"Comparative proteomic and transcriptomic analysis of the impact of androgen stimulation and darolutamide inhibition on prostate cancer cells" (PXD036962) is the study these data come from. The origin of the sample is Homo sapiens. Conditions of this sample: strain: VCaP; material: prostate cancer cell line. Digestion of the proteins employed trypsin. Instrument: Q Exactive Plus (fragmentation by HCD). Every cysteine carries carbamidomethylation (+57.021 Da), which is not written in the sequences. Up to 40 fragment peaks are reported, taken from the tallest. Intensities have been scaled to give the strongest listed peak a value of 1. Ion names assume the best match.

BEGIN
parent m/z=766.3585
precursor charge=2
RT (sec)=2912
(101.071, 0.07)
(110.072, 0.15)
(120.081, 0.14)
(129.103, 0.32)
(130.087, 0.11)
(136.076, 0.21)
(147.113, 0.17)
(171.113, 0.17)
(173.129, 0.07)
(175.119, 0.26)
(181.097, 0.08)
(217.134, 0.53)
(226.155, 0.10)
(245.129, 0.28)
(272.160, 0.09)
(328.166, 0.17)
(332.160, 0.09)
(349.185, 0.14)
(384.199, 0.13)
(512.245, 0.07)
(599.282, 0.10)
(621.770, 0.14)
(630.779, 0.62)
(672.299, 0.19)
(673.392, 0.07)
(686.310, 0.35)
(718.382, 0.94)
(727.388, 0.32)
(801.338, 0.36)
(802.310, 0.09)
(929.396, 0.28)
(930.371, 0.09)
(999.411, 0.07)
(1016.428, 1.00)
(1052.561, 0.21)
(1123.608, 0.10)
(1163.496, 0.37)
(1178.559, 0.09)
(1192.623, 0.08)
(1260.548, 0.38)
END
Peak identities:
175.119	y1
349.185	y3
512.245	y4
599.282	y5
686.310	y6
801.338	y7
929.396	y8
1016.428	y9
1163.496	y10
1260.548	y11
630.779	y11++
171.113	b2
272.160	b3
332.160	y3-NH3
621.770	y11-H2O++
672.299	y12-H2O++
217.134	int. PF-CO
245.129	int. PF
101.071	Q immonium
120.081	F immonium
136.076	Y immonium
Ranking:
* LGTPFSQDSSYSSR | near certain
PTMs: none | Chemical formula: C65H98N18O25 | From protein: Histone-lysine N-methyltransferase SETD1B (SETD1B, Q9UPS6) | Species: Homo sapiens | Measured neutral mass: 1530.702 Da | Residues the ladder does not order: L1-G2